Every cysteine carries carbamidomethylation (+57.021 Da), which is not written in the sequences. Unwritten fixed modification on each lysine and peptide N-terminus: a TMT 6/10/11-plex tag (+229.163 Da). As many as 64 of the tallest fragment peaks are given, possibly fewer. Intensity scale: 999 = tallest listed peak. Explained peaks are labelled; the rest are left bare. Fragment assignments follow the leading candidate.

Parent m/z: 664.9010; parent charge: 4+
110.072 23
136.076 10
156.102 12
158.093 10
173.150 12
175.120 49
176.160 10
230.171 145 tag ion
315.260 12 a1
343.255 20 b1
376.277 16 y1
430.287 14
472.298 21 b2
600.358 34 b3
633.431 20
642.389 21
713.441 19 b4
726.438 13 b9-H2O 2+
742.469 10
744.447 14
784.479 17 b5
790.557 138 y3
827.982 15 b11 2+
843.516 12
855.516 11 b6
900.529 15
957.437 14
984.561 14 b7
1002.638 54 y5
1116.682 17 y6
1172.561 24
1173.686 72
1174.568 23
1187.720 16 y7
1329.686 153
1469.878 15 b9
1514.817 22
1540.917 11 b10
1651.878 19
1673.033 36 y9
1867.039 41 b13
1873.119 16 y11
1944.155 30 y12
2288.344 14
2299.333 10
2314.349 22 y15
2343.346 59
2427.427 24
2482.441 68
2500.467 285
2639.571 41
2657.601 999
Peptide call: LEQIAAEQKANPDGKK
Reliability: 0.99
PTMs: only the fixed ones; Precursor error: +0.7 ppm; Bond coverage: 12 of 15; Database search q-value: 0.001; Precursor neutral mass: 2655.575 Da; Residues the ladder does not order: Q8-K9, P12-D13, G14-K15

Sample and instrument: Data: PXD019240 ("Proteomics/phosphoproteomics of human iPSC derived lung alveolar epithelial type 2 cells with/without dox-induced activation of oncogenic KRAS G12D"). The sample was obtained from Homo sapiens. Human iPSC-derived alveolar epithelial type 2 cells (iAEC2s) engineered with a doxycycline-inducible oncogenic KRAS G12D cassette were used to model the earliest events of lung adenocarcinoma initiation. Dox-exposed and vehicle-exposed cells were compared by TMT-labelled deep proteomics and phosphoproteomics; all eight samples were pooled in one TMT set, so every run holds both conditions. Sample conditions: strain: iPSC line with NKX2-1 GFP and SFTPC tdTomato reporters; material: iPSC-derived alveolar epithelial type 2 cells; genotype: doxycycline-inducible KRAS G12D in AAVS1; extract: whole proteome; tmt mix: doxycycline vs vehicle. Digest: trypsin. Acquired on Q Exactive HF-X. These are deconvoluted peaks, so an ion of higher charge, the precursor included, can appear at its 1+ m/z.